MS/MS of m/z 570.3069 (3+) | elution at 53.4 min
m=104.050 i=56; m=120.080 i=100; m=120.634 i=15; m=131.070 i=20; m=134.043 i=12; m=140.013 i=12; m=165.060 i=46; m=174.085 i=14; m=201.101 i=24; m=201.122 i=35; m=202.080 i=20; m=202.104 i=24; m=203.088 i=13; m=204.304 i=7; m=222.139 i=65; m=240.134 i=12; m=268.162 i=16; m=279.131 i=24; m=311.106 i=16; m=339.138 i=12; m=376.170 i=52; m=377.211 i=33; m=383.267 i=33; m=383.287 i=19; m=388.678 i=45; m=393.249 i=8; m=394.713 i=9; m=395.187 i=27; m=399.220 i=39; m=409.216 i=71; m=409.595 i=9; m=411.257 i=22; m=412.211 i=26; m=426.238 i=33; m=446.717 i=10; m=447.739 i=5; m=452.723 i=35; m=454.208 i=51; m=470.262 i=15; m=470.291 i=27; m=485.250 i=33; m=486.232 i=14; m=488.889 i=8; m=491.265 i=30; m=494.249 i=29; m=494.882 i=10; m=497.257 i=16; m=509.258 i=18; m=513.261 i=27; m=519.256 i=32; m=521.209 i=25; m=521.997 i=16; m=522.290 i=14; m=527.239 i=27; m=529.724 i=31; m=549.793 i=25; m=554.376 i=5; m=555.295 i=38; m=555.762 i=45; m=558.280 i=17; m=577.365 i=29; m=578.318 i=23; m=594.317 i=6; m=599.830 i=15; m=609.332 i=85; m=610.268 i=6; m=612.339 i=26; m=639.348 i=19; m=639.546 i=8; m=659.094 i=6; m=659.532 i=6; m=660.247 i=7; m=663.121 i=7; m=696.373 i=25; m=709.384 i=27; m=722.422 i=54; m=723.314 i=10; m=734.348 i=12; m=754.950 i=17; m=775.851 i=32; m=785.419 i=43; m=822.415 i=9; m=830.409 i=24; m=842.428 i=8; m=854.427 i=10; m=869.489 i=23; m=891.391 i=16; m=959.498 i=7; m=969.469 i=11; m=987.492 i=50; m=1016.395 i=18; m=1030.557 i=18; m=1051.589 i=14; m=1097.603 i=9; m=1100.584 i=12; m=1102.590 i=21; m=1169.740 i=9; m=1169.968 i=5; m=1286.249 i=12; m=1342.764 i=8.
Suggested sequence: NSPLTVPMFLSLFSR
Estimated probability: 0.99
Calculated monoisotopic mass: 1707.9018 Da
Error: -1.7 ppm
Intensity explained: 34%
Bond coverage: 8 of 14
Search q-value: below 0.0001
Neutral mass: 1707.899 Da
Residues the ladder does not order: N1-S2, P3-T5, S11-L12, F13-R15
Fragment matches: 104.050 imm M, 120.080 imm F, 174.085 a2, 202.080 b2, 376.170 int(PMF), 395.187 b4-NH3, 399.220 int(SPLT), 409.216 y3, 411.257 int(PLTV), 426.238 y7-H2O++, 513.261 b5, 594.317 b6-H2O, 609.332 y5, 612.339 b6, 639.348 int(PLTVPM), 709.384 b7, 722.422 y6, 822.415 b8-H2O, 869.489 y7, 959.498 a9, 969.469 b9-H2O, 987.492 b9, 1097.603 y9, 1100.584 b10

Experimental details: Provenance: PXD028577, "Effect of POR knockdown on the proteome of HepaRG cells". The sample comes from Homo sapiens. Experimental condition: strain: HepaRG; material: differentiated HepaRG cells. The sample was digested using trypsin. Recorded on 6550 iFunnel Q-TOF LC/MS.